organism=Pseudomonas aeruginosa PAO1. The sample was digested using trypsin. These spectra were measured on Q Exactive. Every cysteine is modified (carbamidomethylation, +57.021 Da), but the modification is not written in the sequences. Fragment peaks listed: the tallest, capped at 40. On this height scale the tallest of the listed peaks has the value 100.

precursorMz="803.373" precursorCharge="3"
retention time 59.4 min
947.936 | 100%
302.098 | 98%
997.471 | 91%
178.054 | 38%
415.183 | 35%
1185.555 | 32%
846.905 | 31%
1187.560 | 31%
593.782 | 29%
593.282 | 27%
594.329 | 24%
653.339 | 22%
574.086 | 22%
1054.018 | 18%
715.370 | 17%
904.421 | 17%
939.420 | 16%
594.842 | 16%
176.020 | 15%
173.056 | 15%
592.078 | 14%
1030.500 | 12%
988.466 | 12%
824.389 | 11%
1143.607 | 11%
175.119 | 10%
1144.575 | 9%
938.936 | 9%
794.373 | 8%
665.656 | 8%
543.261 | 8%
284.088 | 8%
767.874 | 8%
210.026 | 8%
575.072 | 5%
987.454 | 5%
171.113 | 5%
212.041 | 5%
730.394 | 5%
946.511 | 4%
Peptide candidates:
  DGEIVSDSANDERPAHPSAGVER 99%
Chemical formula: C97H154N32O40; Cleavages seen: 11 of 22; Protein match: Pyoverdine export ATP-binding/permease protein PvdT (pvdT, Q9I190); Location: 225-247; Organism: Pseudomonas aeruginosa; Order not shown by the fragments: D1-G2, S8-A9, N10-D11, E12-H16, P17-S18, A19-E22
What each peak is:
b2	173.056
y1	175.119
b3-H2O	284.088
b3	302.098
b4	415.183
y12^2+	653.339
y7	715.370
y14^2+	767.874
y16^2+	846.905
y17^2+	904.421
y18-H2O^2+	938.936
b18^2+	939.420
y18^2+	947.936
y19-H2O^2+	988.466
y19^2+	997.471
y20^2+	1054.018